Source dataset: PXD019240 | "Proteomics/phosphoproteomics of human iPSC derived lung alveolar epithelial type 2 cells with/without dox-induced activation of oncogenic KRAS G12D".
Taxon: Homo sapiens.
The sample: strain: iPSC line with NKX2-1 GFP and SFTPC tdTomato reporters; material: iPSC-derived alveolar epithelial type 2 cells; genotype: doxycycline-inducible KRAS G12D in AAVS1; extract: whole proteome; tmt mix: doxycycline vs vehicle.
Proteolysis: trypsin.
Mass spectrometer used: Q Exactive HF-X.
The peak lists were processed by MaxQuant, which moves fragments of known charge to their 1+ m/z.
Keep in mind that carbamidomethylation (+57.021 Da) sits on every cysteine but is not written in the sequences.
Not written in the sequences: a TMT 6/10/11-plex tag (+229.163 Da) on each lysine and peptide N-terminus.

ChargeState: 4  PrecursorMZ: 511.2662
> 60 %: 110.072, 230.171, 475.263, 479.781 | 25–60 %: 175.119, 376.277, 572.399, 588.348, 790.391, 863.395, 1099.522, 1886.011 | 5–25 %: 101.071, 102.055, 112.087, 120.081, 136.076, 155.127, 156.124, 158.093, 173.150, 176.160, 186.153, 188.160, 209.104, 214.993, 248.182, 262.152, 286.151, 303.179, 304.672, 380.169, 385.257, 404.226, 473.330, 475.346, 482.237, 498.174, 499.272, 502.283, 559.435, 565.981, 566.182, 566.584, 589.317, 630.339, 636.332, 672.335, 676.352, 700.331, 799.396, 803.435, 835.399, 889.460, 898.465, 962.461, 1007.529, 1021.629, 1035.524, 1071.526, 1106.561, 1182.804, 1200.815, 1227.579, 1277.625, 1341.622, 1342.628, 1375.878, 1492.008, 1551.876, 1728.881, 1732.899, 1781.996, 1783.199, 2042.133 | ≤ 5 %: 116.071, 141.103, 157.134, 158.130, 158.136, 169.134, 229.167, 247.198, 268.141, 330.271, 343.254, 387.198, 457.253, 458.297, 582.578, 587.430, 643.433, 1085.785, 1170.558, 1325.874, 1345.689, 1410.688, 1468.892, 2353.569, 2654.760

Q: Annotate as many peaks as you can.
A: y1 (175.119), y2 (303.179), y3 (404.226), y4 (475.263), y5 (588.348), b4 (700.331), b5 (863.395), b6 (962.461), b7 (1099.522), b8 (1170.558), b9 (1227.579), b10 (1341.622), y1-NH3 (158.093), y2-NH3 (286.151), y3-NH3 (387.198), y4-H2O (457.253), b3-CH4SO (499.272), b4-CH4SO (636.332), b5-CH4SO (799.396), b6-CH4SO (898.465), b7-CH4SO (1035.524), b8-CH4SO (1106.561), b10-CH4SO (1277.625), a4 (672.335), a5 (835.399), a7 (1071.526), internal-HAGN (380.169), immonium Q (101.071), immonium E (102.055), immonium H (110.072), immonium R-NH3 (112.087), immonium Y (136.076), whole tag (230.171)

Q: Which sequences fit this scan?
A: M[Oxidation]EGHYVHAGNIIATQR - very high

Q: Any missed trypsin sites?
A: None present.

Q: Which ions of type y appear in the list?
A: y1, y2, y3, y4 and y5.

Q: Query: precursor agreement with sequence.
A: Expected m/z 511.2664; deviation -0.5 ppm.

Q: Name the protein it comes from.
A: Large ribosomal subunit protein bL27m (MRPL27, Q9P0M9), residues 56 to 71.